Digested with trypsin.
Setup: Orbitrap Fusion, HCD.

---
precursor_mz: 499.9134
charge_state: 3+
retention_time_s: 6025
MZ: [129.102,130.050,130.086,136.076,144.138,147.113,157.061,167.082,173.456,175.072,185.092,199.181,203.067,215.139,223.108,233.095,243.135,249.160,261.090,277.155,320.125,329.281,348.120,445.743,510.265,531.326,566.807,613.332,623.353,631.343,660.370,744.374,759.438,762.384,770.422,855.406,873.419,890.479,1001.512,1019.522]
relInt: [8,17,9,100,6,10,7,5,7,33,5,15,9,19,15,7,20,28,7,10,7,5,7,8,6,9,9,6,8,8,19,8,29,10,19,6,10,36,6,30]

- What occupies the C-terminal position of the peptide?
  Lysine (K).

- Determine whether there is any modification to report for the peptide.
  The answer is no.

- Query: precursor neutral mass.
  A neutral mass of 1496.718 Da follows from (m/z − 1.00728) × 3.

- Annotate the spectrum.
  147.113 is y1; 531.326 is y4; 660.370 is y5; 759.438 is y6; 890.479 is y7; 445.743 is y7²⁺; 1019.522 is y8; 510.265 is y8²⁺; 566.807 is y9²⁺; 203.067 is b2; 129.102 is y1-H2O; 130.086 is y1-NH3; 1001.512 is y8-H2O; 348.120 is b3-H2O; 175.072 is a2; 215.139 is internal-LE-CO; 233.095 is internal-EM-CO; 243.135 is internal-LE; 249.160 is internal-YL-CO; 261.090 is internal-EM; 277.155 is internal-YL; 136.076 is Imm-Y

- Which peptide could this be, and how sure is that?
  #1 DSYLEMVERLDK 99%

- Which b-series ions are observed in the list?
  b2.